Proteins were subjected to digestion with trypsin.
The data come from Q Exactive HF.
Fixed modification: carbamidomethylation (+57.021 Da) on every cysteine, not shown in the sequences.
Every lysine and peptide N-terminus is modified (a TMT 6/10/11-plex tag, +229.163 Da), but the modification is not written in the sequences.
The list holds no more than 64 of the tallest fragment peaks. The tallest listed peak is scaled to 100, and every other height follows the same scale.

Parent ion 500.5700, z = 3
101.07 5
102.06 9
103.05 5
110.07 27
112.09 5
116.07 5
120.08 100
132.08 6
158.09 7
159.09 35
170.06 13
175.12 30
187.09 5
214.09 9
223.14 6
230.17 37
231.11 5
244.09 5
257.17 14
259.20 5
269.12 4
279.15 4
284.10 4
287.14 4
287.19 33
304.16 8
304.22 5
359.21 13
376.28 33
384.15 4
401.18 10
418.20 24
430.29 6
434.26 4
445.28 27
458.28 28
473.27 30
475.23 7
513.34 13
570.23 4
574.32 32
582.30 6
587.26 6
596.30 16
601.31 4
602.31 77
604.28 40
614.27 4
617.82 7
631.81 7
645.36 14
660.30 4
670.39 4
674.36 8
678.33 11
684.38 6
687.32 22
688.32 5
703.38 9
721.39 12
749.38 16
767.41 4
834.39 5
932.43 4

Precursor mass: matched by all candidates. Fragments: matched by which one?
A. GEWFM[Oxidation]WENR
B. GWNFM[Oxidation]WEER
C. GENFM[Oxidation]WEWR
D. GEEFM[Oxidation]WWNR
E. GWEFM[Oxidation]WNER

E

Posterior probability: 99%
Annotated peaks: 175.12 (y1+) | 304.16 (y2+) | 418.20 (y3+) | 604.28 (y4+) | 287.19 (b1+) | 473.27 (b2+) | 602.31 (b3+) | 749.38 (b4+) | 158.09 (y1-NH3+) | 287.14 (y2-NH3+) | 401.18 (y3-NH3+) | 587.26 (y4-NH3+) | 687.32 (y5-CH4SO+) | 834.39 (y6-CH4SO+) | 259.20 (a1+) | 445.28 (a2+) | 574.32 (a3+) | 721.39 (a4+) | 244.09 (internal NE) | 102.06 (E immonium) | 112.09 (R-NH3 immonium) | 120.08 (F immonium) | 159.09 (W immonium) | 230.17 (whole tag)